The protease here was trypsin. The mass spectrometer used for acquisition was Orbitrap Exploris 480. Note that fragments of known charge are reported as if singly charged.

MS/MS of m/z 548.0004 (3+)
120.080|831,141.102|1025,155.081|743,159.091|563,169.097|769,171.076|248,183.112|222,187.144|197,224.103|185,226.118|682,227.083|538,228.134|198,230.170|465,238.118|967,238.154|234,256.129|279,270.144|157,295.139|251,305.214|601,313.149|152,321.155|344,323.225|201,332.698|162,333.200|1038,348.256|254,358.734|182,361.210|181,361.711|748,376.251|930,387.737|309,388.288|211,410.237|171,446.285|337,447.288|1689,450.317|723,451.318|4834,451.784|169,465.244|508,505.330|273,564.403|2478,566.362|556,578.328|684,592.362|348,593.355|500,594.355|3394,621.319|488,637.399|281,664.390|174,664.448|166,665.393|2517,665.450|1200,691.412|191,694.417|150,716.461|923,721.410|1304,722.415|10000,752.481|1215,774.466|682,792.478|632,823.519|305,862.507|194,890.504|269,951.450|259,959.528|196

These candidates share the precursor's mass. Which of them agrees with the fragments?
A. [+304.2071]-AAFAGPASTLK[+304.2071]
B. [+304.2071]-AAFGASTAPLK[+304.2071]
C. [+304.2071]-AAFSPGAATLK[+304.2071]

A, peptide [+304.2071]-AAFAGPASTLK[+304.2071]. The number of matched b and y ions is 11 for A, 6 for B and 6 for C.

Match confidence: 99%
Annotation: 451.318 y1 +K[+304.2071] | 564.403 y2 +L | 665.450 y3 +T | 752.481 y4 +S | 823.519 y5 +A | 376.251 b1 +[+304.2071]-A | 447.288 b2 +A | 594.355 b3 +F | 665.393 b4 +A | 722.415 b5 +G | 890.504 b7 +PA | 451.784 y6-H2O++ | 959.528 b8-H2O | 348.256 a1 | 566.362 a3 | 637.399 a4 | 694.417 a5 | 862.507 a7 | 141.102 PA-CO internal | 155.081 GP internal | 169.097 PA internal | 226.118 AGP internal | 238.118 PAS-H2O internal | 256.129 PAS internal | 313.149 GPAS internal | 120.080 immonium F | 305.214 whole tag